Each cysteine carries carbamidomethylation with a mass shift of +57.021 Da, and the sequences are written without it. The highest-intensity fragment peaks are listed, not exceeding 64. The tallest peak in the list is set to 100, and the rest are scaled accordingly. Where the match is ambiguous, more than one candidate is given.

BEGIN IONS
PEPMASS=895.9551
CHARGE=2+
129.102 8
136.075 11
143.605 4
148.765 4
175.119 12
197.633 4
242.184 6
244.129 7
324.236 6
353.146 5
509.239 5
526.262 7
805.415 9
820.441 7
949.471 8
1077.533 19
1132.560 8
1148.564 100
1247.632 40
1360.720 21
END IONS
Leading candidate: TGNGTLVAQEQFEQLR
Estimated confidence: 90%
Modifications: none; Calculated mass: 1789.8959 Da; Precursor mass error: -0.1 ppm; Bonds covered: 7 of 15; Protein: Amino-acid acetyltransferase (argA, P22567); Location: 274-289; Species: Pseudomonas aeruginosa; Observed mass: 1789.896 Da; Residues the ladder does not order: T1-T5, Q11-L15
Marked peaks:
175.119	y1+
526.262	b6-H2O+
820.441	y6+
949.471	y7+
1077.533	y8+
1148.564	y9+
1247.632	y10+
1360.720	y11+

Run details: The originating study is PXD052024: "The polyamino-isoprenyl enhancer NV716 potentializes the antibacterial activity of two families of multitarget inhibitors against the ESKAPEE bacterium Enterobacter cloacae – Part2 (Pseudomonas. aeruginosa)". This sample is of Pseudomonas aeruginosa BWHPSA046 origin. Sample details: strain: PAO1; material: total cell lysate; extract: streptavidin enrichment of desthiobiotin-clicked proteins. Proteins were proteolysed with trypsin. Instrument of acquisition: Q Exactive Plus. Multiply charged fragments may be listed at their singly charged m/z, since the data were charge-deconvoluted.